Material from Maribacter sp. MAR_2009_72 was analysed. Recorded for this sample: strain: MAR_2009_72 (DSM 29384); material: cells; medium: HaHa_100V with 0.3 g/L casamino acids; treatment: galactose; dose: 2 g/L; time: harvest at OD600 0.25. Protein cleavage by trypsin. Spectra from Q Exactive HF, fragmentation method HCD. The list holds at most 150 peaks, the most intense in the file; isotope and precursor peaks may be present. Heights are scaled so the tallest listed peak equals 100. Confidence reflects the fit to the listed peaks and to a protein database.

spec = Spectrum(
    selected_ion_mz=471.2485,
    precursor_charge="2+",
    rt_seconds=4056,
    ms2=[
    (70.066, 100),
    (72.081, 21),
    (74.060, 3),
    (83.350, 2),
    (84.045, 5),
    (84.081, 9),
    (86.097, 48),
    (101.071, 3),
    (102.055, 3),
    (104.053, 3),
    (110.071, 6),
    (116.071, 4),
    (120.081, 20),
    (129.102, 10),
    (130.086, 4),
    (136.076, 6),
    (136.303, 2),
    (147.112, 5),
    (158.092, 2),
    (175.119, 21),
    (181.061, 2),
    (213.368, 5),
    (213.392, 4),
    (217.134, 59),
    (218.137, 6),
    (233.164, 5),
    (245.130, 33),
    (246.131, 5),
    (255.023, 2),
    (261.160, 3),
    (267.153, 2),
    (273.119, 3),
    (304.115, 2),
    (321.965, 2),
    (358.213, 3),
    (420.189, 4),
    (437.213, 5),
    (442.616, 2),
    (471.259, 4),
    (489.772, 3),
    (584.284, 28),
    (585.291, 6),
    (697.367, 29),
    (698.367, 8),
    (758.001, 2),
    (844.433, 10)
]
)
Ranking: {"PFIFFDR": "98%"}
Molecular formula: C48H64N10O10; Error: +1.9 ppm; Intensity explained: 77%; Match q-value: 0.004; Residues whose order the peaks leave open: F5-D6
Annotation: 175.119 -> y1+, 437.213 -> y3+, 584.284 -> y4+, 697.367 -> y5+, 844.433 -> y6+, 245.130 -> b2+, 358.213 -> b3+, 158.092 -> y1-NH3+, 273.119 -> y2-NH3+, 420.189 -> y3-NH3+, 217.134 -> a2+, 233.164 -> int FI-CO, 261.160 -> int FI, 70.066 -> imm. P, 86.097 -> imm. L/I, 120.081 -> imm. F, 218.137 -> a2+ isotope, 246.131 -> b2+ isotope, 585.291 -> y4+ isotope, 698.367 -> y5+ isotope